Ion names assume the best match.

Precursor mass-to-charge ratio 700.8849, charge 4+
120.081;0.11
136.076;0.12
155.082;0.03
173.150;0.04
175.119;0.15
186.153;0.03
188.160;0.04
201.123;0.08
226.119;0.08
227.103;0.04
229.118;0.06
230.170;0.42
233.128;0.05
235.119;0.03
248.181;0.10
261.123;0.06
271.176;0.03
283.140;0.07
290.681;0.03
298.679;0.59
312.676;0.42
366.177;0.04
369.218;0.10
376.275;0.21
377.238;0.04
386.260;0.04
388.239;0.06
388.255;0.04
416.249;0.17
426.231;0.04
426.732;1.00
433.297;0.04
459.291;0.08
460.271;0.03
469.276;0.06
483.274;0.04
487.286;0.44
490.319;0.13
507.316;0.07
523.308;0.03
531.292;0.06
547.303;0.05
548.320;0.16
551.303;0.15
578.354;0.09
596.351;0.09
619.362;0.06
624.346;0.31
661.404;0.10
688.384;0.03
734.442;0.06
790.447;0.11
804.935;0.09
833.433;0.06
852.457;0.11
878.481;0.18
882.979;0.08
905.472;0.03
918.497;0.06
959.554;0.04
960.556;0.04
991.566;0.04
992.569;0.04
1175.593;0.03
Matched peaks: {"175.12": "y(1)", "548.32": "y(4)", "661.40": "y(5)", "790.45": "y(6)", "905.47": "y(7)", "804.94": "y(11)++", "882.98": "y(13)++", "918.50": "y(14)++", "416.25": "b(1)", "487.29": "b(2)", "624.35": "b(3)", "312.68": "b(3)++", "369.22": "b(4)++", "852.46": "b(5)", "426.73": "b(5)++", "483.27": "b(6)++", "547.30": "b(8)++", "271.18": "y(2)-NH3", "531.29": "y(4)-NH3", "469.28": "b(2)-H2O", "388.26": "a(1)", "459.29": "a(2)", "596.35": "a(3)", "201.12": "int LD-CO", "229.12": "int LD", "233.13": "int PY-CO", "261.12": "int PY", "366.18": "int HLD", "688.38": "int TNK[TMT6plex]D", "136.08": "immonium Y", "230.17": "cleaved tag"}
Possible sequences:
1. [TMT6plex]-WAHLDIAGVMTNK[TMT6plex]DEIPYLR (99%)
Modified residues: a TMT 6/10/11-plex tag on the N-terminus and a TMT 6/10/11-plex tag on K13
Elemental formula: C122[13C]8H204N30[15N]2O34S
Monoisotopic mass: 2799.5148 Da
Bonds covered: 14 of 19
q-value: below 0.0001
Organism: Mus musculus

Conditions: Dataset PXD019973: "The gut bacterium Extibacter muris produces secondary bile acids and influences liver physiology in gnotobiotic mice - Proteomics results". Organism of origin: Mus musculus. Conditions of this sample: material: liver. Enzyme used for proteolysis: trypsin. MS used: Q Exactive HF.